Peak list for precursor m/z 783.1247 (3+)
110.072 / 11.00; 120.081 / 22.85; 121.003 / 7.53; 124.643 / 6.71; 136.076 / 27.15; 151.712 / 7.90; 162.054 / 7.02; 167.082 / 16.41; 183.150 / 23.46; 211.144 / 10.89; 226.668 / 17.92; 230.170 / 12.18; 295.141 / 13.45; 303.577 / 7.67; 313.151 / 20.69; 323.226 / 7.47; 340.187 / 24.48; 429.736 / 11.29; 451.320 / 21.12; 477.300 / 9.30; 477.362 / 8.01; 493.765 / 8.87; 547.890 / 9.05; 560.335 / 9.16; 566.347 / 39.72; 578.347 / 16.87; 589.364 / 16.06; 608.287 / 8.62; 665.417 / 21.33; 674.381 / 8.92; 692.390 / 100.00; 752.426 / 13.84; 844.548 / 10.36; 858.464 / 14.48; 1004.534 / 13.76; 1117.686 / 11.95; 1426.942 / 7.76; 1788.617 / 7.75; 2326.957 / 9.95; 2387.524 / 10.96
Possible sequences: {"[+304.2071]-ATTNPSQLLPLELVDK[+304.2071]": "secure, 99%"}
Mods: a TMTpro tag on the N-terminus and a TMTpro tag on K16
Elemental formula: C93[13C]14H181N21[15N]4O32
Theoretical neutral mass: 2346.3656 Da
Bond coverage: 8 of 15
Measured neutral mass: 2346.352 Da
Termini: one end was not made by the enzyme
Order taken from the database: A1-T2, P5-Q7, P10-L13
Explained peaks:
110.072 / 11.00 (unassigned); 120.081 / 22.85 (unassigned); 121.003 / 7.53 (unassigned); 124.643 / 6.71 (unassigned); 136.076 / 27.15 (unassigned); 151.712 / 7.90 (unassigned); 162.054 / 7.02 (unassigned); 167.082 / 16.41 (unassigned); 183.150 / 23.46 (int(LP-CO)); 211.144 / 10.89 (int(LP)); 226.668 / 17.92 (unassigned); 230.170 / 12.18 (unassigned); 295.141 / 13.45 (int(TNP-H2O)); 303.577 / 7.67 (unassigned); 313.151 / 20.69 (int(TNP)); 323.226 / 7.47 (unassigned); 340.187 / 24.48 (int(PLE)); 429.736 / 11.29 (unassigned); 451.320 / 21.12 (y1); 477.300 / 9.30 (b2); 477.362 / 8.01 (unassigned); 493.765 / 8.87 (unassigned); 547.890 / 9.05 (unassigned); 560.335 / 9.16 (b3-H2O); 566.347 / 39.72 (y2); 578.347 / 16.87 (b3); 589.364 / 16.06 (unassigned); 608.287 / 8.62 (unassigned); 665.417 / 21.33 (y3); 674.381 / 8.92 (b4-H2O); 692.390 / 100.00 (b4); 752.426 / 13.84 (unassigned); 844.548 / 10.36 (unassigned); 858.464 / 14.48 (b6-H2O); 1004.534 / 13.76 (b7); 1117.686 / 11.95 (y7); 1426.942 / 7.76 (unassigned); 1788.617 / 7.75 (unassigned); 2326.957 / 9.95 (unassigned); 2387.524 / 10.96 (unassigned)

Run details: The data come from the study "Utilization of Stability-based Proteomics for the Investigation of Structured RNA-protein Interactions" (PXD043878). In terms of species, the sample is from Homo sapiens. Protease: trypsin. Data were collected with HCD fragmentation on Orbitrap Exploris 480.